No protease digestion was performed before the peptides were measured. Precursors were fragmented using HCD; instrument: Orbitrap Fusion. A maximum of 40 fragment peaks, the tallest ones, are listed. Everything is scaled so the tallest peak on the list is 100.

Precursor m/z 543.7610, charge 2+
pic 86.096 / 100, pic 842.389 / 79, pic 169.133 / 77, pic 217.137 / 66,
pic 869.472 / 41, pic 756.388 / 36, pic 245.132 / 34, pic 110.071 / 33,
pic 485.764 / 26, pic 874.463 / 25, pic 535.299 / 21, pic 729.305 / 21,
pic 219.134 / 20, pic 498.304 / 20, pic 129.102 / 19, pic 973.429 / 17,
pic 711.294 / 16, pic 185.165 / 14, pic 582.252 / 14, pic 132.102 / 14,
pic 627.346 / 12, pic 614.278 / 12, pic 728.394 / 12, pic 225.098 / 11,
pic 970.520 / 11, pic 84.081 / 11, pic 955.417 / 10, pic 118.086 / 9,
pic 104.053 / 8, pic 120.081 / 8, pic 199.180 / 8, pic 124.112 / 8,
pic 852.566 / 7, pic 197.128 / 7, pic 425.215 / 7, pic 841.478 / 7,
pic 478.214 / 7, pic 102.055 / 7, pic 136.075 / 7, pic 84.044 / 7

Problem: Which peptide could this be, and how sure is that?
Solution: LMLDSHEEL
Match confidence: 0.99

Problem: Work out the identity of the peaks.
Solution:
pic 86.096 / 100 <L/I immonium>, pic 842.389 / 79 <y7>, pic 169.133 / 77 <none>, pic 217.137 / 66 <a2>,
pic 869.472 / 41 <none>, pic 756.388 / 36 <none>, pic 245.132 / 34 <b2>, pic 110.071 / 33 <H immonium>,
pic 485.764 / 26 <none>, pic 874.463 / 25 <none>, pic 535.299 / 21 <none>, pic 729.305 / 21 <y6>,
pic 219.134 / 20 <none>, pic 498.304 / 20 <none>, pic 129.102 / 19 <none>, pic 973.429 / 17 <y8>,
pic 711.294 / 16 <y6-H2O>, pic 185.165 / 14 <none>, pic 582.252 / 14 <none>, pic 132.102 / 14 <y1>,
pic 627.346 / 12 <none>, pic 614.278 / 12 <y5>, pic 728.394 / 12 <none>, pic 225.098 / 11 <internal-SH>,
pic 970.520 / 11 <none>, pic 84.081 / 11 <none>, pic 955.417 / 10 <b8>, pic 118.086 / 9 <none>,
pic 104.053 / 8 <M immonium>, pic 120.081 / 8 <none>, pic 199.180 / 8 <none>, pic 124.112 / 8 <none>,
pic 852.566 / 7 <none>, pic 197.128 / 7 <none>, pic 425.215 / 7 <none>, pic 841.478 / 7 <none>,
pic 478.214 / 7 <b8^2>, pic 102.055 / 7 <E immonium>, pic 136.075 / 7 <none>, pic 84.044 / 7 <E-H2O immonium>

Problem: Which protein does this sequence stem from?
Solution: Cytoplasmic dynein 1 heavy chain 1 (DYNC1H1, Q14204), residues 3042 to 3050.

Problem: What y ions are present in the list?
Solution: y1, y5, y6, y7 and y8.